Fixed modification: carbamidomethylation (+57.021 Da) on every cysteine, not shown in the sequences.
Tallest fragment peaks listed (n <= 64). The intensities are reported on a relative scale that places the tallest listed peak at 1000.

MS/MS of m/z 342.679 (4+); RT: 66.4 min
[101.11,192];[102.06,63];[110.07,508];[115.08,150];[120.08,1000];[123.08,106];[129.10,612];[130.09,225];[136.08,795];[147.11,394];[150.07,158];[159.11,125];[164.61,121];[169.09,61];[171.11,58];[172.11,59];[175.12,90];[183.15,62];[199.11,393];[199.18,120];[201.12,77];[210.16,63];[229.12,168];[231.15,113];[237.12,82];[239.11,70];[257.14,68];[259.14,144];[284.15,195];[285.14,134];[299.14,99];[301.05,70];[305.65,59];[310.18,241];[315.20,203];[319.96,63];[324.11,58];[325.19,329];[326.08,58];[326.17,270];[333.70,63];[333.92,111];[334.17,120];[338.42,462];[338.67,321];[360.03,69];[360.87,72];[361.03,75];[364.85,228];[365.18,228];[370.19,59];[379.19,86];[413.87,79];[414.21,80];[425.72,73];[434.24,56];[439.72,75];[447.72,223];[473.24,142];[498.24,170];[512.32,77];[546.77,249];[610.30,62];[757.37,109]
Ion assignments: 101.11 is a_1, 110.07 is Imm-H, 120.08 is Imm-F, 129.10 is y_1-H2O, 130.09 is y_1-NH3, 136.08 is Imm-Y, 147.11 is y_1, 171.11 is internal PT-CO, 199.11 is internal PT, 237.12 is y_3++, 239.11 is internal TH, 257.14 is internal HF-CO, 259.14 is b_2-NH3, 285.14 is internal HF, 305.65 is y_4++, 310.18 is y_2, 338.42 is parent-NH3++++, 338.67 is parent-NH3++++ M+1, 364.85 is y_8+++, 365.18 is y_8+++ M+1, 379.19 is y_5++, 413.87 is y_9+++, 414.21 is y_9+++ M+1, 439.72 is b_7-NH3++, 447.72 is y_6++, 473.24 is y_3, 498.24 is y_7++, 546.77 is y_8++, 610.30 is y_4, 757.37 is y_5
Assignment: KFPTHFHYYK (confident, 99%)
Modifications: none
Molecular formula: C69H90N16O14
Calculated monoisotopic mass: 1366.6822 Da
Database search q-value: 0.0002
Protein's organism: Saccharomyces cerevisiae
Observed mass: 1366.687 Da
Order not shown by the fragments: none

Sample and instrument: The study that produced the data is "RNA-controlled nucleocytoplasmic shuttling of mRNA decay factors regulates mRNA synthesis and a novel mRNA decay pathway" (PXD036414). Species sampled: Saccharomyces cerevisiae. Experimental condition: treatment: anti-FLAG pull-down (bait Xrn1-FLAG); extract: SDS-PAGE in-gel tryptic digest. The proteins had been digested by trypsin. Acquisition details: instrument Q Exactive, fragmentation HCD.